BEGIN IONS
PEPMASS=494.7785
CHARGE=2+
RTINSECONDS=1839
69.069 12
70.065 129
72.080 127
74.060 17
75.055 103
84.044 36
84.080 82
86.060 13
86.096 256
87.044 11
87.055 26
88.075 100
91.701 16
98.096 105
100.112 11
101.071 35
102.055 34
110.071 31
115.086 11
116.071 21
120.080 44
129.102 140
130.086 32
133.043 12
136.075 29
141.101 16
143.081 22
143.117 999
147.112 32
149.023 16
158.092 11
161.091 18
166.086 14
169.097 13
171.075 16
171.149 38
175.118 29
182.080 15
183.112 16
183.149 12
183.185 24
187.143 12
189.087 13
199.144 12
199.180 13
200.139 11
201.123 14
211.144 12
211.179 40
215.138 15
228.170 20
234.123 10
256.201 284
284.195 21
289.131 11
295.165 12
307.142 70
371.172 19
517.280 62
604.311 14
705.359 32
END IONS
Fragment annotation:
| m/z | ion |
|---|---|
| 143.117 | a1 |
| 256.201 | a2 |
| 86.096 | imm L/I |
| 129.102 | y1-H2O |
| 70.065 | imm P |
| 84.080 | imm K-NH3 |
| 307.142 | y2 |
| 517.280 | y4 |
| 705.359 | y6 |
| 130.086 | y1-NH3 |
| 147.112 | y1 |
| 284.195 | b2 |
| 371.172 | internal PLC[+57.0215] |
| 161.091 | internal TS-CO |
| 74.060 | imm T |
| 171.075 | internal TS-H2O |
| 215.138 | internal LT |
| 604.311 | y5 |
| 189.087 | internal TS |
| 211.144 | internal PL |
| 133.043 | imm C(cam) |
| 183.149 | internal PL-CO |
| 187.143 | internal LT-CO |
| 289.131 | y2-H2O |
Assignment: [+57.0215]-ILTSPLC[+57.0215]K
Confidence: 0.70
Competing matches: none close

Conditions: The peptides come from proteins digested with trypsin. Fragmentation | HCD.